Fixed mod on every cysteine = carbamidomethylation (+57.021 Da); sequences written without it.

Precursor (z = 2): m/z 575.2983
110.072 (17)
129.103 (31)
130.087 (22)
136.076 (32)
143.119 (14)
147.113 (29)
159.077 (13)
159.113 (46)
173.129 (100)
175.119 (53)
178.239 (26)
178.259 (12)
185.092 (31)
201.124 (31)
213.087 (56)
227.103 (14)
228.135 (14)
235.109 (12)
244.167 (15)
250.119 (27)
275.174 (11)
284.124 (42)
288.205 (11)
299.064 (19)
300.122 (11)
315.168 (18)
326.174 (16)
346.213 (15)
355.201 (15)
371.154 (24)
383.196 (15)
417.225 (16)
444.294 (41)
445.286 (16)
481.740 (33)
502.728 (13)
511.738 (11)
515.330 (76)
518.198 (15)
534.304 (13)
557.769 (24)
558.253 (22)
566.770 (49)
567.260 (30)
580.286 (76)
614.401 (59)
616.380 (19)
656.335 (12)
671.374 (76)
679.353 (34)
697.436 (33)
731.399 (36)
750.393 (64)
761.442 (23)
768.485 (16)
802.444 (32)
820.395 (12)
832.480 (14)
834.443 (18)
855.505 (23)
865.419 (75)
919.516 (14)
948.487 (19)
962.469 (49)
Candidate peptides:
1) ETSAM(+15.99)VAGVLR (confidence 99%)
Formula: C47H84N14O17S
Mass error: -3.4 ppm
Bond coverage: 8 of 10
Stretches of unproven order: E1-T2, G8-V9
Identified fragments:
175.119 y1
213.087 b2-18
228.135 int. VAG
288.205 y2
300.122 b3-18
371.154 b4-18
444.294 y4
515.330 y5
518.198 b5-18
614.401 y6
697.436 y7-64
761.442 y7
832.480 y8
855.505 y9-64
919.516 y9

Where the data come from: The biological material was derived from Moorella thermoacetica ATCC 39073. The digesting enzyme was trypsin. MS instrument: Orbitrap Fusion Lumos | fragmentation: HCD.